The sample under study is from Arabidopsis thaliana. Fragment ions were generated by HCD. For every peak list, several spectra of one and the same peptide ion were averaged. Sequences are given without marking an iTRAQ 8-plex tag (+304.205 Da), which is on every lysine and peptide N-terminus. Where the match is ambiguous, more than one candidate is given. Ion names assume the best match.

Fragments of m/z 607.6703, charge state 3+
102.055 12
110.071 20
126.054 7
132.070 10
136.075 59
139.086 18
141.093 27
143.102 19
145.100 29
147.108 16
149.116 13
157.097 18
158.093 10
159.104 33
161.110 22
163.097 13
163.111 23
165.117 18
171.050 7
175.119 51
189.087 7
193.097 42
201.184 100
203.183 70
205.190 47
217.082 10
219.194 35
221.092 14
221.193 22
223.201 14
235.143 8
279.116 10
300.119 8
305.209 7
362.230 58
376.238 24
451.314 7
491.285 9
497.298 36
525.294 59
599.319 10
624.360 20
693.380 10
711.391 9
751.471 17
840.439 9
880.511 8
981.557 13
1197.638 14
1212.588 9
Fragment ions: 175.119 (y1 +R); 751.471 (y4 +SGK); 376.238 (y4++); 880.511 (y5 +E); 981.557 (y6 +T); 491.285 (y6++); 1197.638 (y8 +SE); 599.319 (y8++); 362.230 (b1 +G); 525.294 (b2 +Y); 624.360 (b3 +V); 711.391 (b4 +S); 840.439 (b5 +E); 158.093 (y1-NH3); 693.380 (b4-H2O); 497.298 (a2); 102.055 (imm(E)); 136.075 (imm(Y)); 305.209 (tag ion)
Rank 1: GYVSETESGKR, 99%
Chemical formula: C64[13C]14H129N21[15N]2O26 | Bond coverage: 8 of 10 | Protein match: Protochlorophyllide reductase B, chloroplastic (PORB, P21218) | Position in protein: 337-347 | Taxon: Arabidopsis thaliana